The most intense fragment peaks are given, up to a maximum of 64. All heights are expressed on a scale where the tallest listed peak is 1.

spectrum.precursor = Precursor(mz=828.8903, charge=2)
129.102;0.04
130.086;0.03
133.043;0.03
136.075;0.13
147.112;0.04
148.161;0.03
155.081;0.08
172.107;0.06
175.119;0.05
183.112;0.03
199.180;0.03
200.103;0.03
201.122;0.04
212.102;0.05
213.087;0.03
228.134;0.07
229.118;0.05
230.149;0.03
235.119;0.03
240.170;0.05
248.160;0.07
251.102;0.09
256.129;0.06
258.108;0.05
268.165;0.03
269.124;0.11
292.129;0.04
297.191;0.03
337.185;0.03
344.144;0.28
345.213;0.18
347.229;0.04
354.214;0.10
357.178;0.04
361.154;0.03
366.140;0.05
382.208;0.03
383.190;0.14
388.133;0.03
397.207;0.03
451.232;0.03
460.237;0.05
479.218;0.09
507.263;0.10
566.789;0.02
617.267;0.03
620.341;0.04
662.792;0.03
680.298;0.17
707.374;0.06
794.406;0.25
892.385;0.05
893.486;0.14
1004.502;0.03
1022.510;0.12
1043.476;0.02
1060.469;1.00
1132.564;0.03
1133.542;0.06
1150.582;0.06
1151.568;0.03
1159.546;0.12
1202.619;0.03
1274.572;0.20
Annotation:
* 147.112 = y1
* 248.160 = y2
* 347.229 = y3
* 507.263 = y4
* 620.341 = y5
* 707.374 = y6
* 794.406 = y7
* 893.486 = y8
* 1022.510 = y9
* 1150.582 = y10
* 229.118 = b2
* 344.144 = b3
* 129.102 = y1-H2O
* 130.086 = y1-NH3
* 230.149 = y2-H2O
* 1004.502 = y9-H2O
* 1132.564 = y10-H2O
* 1133.542 = y10-NH3
* 566.789 = y10-H2O 2+
* 201.122 = a2
* 357.178 = QEV internal
* 361.154 = SLC[+57.0215] internal
* 133.043 = imm(C(cam))
* 136.075 = imm(Y)
Putative peptide: LDDYQEVSSLC[+57.0215]VTK (secure, 99%)
Chemical formula: C70H113N17O27S
Intensity explained: 34%
Cleavages seen: 12 of 13
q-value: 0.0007
Measured neutral mass: 1655.766 Da
Order not fixed by the main ion series: L1-D2

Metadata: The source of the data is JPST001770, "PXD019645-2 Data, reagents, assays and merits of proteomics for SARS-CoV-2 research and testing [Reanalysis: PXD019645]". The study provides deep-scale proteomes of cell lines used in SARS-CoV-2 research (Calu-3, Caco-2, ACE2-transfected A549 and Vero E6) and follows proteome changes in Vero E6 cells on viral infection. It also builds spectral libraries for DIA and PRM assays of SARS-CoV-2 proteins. Protein cleavage by trypsin. The instrument in this experiment was Orbitrap Fusion Lumos.